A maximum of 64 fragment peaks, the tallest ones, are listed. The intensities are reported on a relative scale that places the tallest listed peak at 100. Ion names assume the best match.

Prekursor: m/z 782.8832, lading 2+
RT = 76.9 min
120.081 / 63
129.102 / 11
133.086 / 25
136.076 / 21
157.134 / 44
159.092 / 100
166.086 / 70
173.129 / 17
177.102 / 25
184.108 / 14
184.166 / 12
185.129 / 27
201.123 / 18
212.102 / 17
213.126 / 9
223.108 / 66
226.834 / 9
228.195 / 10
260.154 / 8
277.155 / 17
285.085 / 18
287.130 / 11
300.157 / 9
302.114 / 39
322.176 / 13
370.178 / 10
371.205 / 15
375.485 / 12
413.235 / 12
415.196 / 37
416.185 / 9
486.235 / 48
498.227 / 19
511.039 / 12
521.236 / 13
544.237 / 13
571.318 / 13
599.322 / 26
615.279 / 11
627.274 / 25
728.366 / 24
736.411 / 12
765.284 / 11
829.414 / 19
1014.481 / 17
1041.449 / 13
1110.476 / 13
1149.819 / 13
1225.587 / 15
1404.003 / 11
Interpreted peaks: y1 +F 166.086 | y2 +G 223.108 | y3 +V 322.176 | b2 +AL 185.129 | b3 +W 371.205 | b4 +D 486.235 | b5 +I 599.322 | b6 +E 728.366 | b7 +T 829.414 | b9 +GQ 1014.481 | b11-H2O 1225.587 | a2 157.134 | internal TV-CO 173.129 | internal TV 201.123 | internal WD 302.114 | internal LWD 415.196 | internal WDIE 544.237 | imm F 120.081 | imm W 159.092
Match: ALWDIETGQQTVGF, 99%
Modified residues: none | Error: -3.2 ppm | Share of listed intensity explained: 61% | Bond coverage: 10 of 13 | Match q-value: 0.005 | Protein match: Guanine nucleotide-binding protein G(I)/G(S)/G(T) subunit beta-2 (GNB2, P62879) | Protein positions: 167-180 | Organism: Homo sapiens | Measured neutral mass: 1563.752 Da | Order not shown by the fragments: A1-L2, G8-Q9, Q10-T11

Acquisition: Derived from Homo sapiens. Sample details: strain: SU-DIPG27; material: cultured cells; health: diffuse intrinsic pontine glioma; medium: tumor stem medium; extract: HLA-A2 peptide pull-down (BB7.2); method: Q Exactive Plus, nanoLC-MS/MS DDA. The peptides were measured without protease digestion. Fragmentation technique: HCD.